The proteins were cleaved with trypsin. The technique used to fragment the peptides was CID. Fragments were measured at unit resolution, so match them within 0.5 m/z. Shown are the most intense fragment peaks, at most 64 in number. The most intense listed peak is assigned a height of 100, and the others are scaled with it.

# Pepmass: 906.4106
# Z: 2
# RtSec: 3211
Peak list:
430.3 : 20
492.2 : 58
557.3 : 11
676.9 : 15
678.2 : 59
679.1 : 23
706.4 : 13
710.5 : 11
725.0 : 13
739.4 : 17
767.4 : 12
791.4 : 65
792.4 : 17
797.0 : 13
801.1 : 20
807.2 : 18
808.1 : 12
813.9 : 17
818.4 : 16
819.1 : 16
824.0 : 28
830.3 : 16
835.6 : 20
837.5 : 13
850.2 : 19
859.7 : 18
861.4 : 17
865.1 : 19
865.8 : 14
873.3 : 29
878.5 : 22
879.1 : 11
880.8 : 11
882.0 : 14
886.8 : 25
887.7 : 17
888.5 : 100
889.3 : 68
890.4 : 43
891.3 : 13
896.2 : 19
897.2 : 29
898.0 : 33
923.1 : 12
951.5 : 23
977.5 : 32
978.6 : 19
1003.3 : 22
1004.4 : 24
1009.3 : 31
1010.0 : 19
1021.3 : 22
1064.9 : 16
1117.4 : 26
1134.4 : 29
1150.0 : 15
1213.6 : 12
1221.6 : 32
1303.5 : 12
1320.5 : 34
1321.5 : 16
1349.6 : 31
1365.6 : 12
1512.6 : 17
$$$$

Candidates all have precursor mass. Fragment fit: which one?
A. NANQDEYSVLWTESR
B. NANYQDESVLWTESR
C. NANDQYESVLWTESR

B

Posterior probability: 0.99
Fragment assignments: 492.2 -> y4+ | 678.2 -> y5+ +W | 791.4 -> y6+ +L | 890.4 -> y7+ +V | 977.5 -> y8+ +S | 1221.6 -> y10+ +DE | 1349.6 -> y11+ +Q | 1512.6 -> y12+ +Y | 813.9 -> y13++ +N | 706.4 -> b6+ | 1021.3 -> b9+ +ESV | 1134.4 -> b10+ +L | 1320.5 -> b11+ +W | 1003.3 -> b9-H2O+ | 1004.4 -> b9-NH3+ | 1117.4 -> b10-NH3+ | 1303.5 -> b11-NH3+ | 679.1 -> y5+ isotope | 792.4 -> y6+ isotope | 891.3 -> y7+ isotope | 978.6 -> y8+ isotope | 1321.5 -> b11+ isotope